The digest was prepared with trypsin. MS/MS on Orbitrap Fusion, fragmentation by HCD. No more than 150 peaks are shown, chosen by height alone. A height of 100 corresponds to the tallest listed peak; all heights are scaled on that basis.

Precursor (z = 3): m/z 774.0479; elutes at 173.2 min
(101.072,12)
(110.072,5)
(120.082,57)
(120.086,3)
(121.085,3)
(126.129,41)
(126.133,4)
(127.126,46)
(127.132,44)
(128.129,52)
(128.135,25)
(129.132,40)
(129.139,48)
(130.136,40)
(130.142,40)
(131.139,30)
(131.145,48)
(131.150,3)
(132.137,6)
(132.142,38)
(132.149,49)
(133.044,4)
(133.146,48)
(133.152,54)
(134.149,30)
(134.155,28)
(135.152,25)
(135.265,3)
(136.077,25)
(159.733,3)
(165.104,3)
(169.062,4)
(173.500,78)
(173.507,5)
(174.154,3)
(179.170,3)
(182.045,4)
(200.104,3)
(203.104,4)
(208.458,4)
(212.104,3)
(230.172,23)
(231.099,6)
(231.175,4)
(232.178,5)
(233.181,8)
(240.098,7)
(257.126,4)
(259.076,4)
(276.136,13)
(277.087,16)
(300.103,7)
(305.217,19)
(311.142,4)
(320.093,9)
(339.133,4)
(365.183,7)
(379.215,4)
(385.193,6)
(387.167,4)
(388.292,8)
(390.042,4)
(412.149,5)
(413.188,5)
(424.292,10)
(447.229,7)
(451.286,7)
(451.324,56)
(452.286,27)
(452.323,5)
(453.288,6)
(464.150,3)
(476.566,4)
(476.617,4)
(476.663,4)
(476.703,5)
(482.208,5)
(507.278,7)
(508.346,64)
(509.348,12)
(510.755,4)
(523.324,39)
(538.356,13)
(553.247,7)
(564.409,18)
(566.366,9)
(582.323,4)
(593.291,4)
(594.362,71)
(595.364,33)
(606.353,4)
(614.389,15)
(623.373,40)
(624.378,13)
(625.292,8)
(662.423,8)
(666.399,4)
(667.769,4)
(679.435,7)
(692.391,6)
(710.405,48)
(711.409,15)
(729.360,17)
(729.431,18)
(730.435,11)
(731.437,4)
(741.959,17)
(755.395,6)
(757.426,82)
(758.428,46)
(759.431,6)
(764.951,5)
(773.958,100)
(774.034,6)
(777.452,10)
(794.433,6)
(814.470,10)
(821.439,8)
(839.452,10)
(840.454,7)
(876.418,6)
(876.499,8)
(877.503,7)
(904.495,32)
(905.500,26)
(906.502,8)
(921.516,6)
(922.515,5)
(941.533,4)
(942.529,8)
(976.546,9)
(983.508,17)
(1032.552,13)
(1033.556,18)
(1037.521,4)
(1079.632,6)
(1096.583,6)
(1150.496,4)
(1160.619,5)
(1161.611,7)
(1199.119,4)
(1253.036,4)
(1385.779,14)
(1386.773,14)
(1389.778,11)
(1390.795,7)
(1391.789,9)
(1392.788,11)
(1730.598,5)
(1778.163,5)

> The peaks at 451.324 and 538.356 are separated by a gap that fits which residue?
The gap amounts to 87.032; the matching residue is serine (S) at residue mass 87.032.

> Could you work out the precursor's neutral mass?
Computed: 2319.122 Da. Method: (m/z − 1.00728) × 3.

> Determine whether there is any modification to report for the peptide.
Yes, the following: a TMTpro tag on the N-terminus, oxidation on M4, carbamidomethylation on C6 and a TMTpro tag on K15.

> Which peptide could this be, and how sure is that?
(tmtpro)-YGGM(ox)FC(cam)NVEGAFESK(tmtpro) (very strong, 99%)

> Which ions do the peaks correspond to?
imm. F 120.082
y1 451.324
tag reporter 133.152
tag reporter 128.129
tag reporter 132.149
tag reporter 129.139
tag reporter 131.145
tag reporter 133.146
tag reporter 127.126
tag reporter 127.132
tag reporter 126.129
tag reporter 130.142
tag reporter 129.132
tag reporter 130.136
tag reporter 132.142
tag reporter 131.139
tag reporter 134.149
tag reporter 134.155
imm. Y 136.077
tag reporter 128.135
tag reporter 135.152
whole tag 305.217
b4 729.360
y2 538.356
y4 814.470
y6 942.529
tag reporter 132.137
y1 isotope 452.323
b7 1150.496
b3 582.323
imm. C(cam) 133.044
tag reporter 126.133
tag reporter 131.150
imm. F isotope 121.085

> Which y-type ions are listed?
y1, y2, y4 and y6.

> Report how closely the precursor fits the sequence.
m/z (calc) = 774.0460; error = +2.5 ppm.

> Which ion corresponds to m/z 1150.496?
Identity of m/z 1150.496: b7 - the first 7 residues (YGGMFCN), charge 1+.

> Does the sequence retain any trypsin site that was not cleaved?
Count: 0.